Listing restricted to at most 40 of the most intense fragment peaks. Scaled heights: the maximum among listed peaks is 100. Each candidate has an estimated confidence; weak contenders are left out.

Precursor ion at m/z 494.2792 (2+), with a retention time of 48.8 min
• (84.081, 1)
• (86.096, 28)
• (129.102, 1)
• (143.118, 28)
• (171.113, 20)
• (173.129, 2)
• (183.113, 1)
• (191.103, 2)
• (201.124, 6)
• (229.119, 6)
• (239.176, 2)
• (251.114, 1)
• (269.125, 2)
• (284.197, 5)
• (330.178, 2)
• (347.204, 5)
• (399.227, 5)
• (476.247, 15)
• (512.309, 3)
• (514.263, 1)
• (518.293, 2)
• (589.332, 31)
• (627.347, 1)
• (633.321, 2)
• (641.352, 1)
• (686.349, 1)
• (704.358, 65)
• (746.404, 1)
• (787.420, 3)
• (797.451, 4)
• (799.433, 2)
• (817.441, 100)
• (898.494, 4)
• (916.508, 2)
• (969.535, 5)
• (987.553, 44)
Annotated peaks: {"y2": 191.103, "y3": 347.204, "y4": 476.247, "y5": 589.332, "y6": 704.358, "y7": 817.441, "y8": 916.508, "b2": 171.113, "b3": 284.197, "b4": 399.227, "b5": 512.309, "b6": 641.352, "b7": 797.451, "b8": 898.494, "y3-NH3": 330.178, "y6-H2O": 686.349, "y7-H2O": 799.433, "a2": 143.118, "parent": 987.553, "ID-CO internal": 201.124, "ID internal": 229.119, "DIER internal": 514.263, "imm(L/I)": 86.096}
Peptide call: AVIDIERTA, 99%
Mods: none; Formula: C42H74N12O15; Error: +4.2 ppm; Matched intensity: 94%; Backbone bonds with an ion: 8 of 8; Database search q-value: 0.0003; Protein: Fibroblast growth factor receptor substrate 2 (FRS2, Q8WU20); Residues: 472-480; Observed mass: 986.544 Da; Stretches of unproven order: none

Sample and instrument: The sample was taken from Homo sapiens. The sample: run type: fraction series; strain: SK-N-MC expressing HLA-A*02:01; material: cells; health: Ewing sarcoma; treatment: untreated; extract: HLA class I peptides (bb7.2 immunoprecipitation); fraction: 6. Peptides analyzed as is, no protease digest. Instrument used: Orbitrap Fusion.